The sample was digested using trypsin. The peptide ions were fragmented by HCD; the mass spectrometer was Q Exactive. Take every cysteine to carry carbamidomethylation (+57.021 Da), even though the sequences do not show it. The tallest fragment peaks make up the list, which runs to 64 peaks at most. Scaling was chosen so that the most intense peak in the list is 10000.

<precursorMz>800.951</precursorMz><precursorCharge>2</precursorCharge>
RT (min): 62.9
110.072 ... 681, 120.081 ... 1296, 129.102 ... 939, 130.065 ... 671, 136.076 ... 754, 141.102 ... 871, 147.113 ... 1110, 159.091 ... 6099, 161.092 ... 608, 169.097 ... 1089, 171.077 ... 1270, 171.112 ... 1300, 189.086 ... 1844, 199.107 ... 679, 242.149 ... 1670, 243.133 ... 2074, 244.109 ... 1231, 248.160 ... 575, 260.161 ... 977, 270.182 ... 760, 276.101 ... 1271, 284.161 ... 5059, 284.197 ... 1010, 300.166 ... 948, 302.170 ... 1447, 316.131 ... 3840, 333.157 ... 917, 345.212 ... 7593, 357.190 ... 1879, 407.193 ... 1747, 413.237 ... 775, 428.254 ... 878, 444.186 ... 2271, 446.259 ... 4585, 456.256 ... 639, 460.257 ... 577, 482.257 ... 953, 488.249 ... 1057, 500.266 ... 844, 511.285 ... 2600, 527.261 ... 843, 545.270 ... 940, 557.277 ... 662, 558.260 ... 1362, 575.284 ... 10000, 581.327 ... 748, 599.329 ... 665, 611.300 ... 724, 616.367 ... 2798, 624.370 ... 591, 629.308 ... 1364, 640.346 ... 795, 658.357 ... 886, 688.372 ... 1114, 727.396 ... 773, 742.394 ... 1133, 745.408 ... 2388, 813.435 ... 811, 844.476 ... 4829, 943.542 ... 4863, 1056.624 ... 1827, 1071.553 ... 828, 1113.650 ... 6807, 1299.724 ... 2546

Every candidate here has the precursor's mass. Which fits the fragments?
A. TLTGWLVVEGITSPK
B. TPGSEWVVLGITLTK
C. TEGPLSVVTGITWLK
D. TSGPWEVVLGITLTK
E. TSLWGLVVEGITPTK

TSLWGLVVEGITPTK, listed as E. Ion types: b and y; matched: 1 for A, 3 for B, 1 for C, 3 for D and 16 for E.

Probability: 99%
Ion assignments:
129.10: y1-18
147.11: y1
159.09: immonium W
161.09: a2
171.08: b2-18
171.11: internal GL
189.09: b2
199.11: internal TP
244.11: internal WG
248.16: y2
270.18: internal GLV
284.16: b3-18
302.17: b3
345.21: y3
357.19: internal LWG
413.24: internal ITPT
428.25: y4-18
446.26: y4
456.26: internal WGLV
460.26: a4
488.25: b4
527.26: b5-18
545.27: b5
616.37: y6
640.35: b6-18
658.36: b6
727.40: y7-18
745.41: y7
844.48: y8
943.54: y9
1056.62: y10
1113.65: y11
1299.72: y12